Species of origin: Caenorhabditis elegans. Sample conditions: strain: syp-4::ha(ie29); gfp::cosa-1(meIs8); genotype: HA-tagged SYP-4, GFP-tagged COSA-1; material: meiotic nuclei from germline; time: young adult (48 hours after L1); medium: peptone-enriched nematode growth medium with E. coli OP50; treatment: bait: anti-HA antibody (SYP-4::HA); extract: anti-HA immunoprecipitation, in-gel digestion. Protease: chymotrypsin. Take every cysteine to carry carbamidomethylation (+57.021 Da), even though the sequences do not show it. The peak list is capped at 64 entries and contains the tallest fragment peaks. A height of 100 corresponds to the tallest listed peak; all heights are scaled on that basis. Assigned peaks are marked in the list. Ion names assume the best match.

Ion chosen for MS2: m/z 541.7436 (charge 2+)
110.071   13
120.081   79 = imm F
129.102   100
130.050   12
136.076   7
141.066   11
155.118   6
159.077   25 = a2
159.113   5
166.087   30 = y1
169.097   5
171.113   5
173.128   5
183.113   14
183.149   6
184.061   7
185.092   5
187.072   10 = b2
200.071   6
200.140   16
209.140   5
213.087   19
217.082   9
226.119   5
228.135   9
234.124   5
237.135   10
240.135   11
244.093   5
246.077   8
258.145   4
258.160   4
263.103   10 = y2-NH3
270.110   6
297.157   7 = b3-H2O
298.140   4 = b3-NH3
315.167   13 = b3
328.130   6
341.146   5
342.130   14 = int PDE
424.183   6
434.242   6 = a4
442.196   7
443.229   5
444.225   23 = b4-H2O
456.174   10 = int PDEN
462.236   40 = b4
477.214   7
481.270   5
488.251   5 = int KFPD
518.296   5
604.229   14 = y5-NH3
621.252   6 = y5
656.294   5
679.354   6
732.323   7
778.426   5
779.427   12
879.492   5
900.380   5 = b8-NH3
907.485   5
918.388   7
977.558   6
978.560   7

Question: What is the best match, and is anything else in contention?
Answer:
1. GEKFPDENF [fairly high, 90%]

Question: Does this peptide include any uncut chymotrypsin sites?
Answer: No.